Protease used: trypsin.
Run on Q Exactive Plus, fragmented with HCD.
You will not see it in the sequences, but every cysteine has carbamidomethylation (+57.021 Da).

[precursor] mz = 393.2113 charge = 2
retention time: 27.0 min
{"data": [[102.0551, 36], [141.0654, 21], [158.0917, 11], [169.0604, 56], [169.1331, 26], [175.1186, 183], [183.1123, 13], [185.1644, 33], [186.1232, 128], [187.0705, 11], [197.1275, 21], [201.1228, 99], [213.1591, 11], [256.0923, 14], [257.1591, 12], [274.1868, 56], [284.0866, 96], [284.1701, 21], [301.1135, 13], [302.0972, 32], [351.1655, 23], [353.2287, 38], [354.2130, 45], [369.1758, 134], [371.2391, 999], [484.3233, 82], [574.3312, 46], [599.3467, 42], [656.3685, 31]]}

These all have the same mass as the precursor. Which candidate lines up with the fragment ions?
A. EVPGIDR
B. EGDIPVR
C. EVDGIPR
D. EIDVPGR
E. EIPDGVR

Choice B (EGDIPVR). The b and y ion matches total 2 for A, 8 for B, 2 for C, 2 for D and 3 for E.

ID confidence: 99%
Assignments: 102.06 a1, 158.09 y1-17, 169.06 b2-18, 169.13 int PV-28, 175.12 y1, 187.07 b2, 197.13 int PV, 257.16 y2-17, 274.19 y2, 284.09 b3-18, 302.10 b3, 353.23 y3-18, 354.21 y3-17, 371.24 y3, 484.32 y4, 599.35 y5, 656.37 y6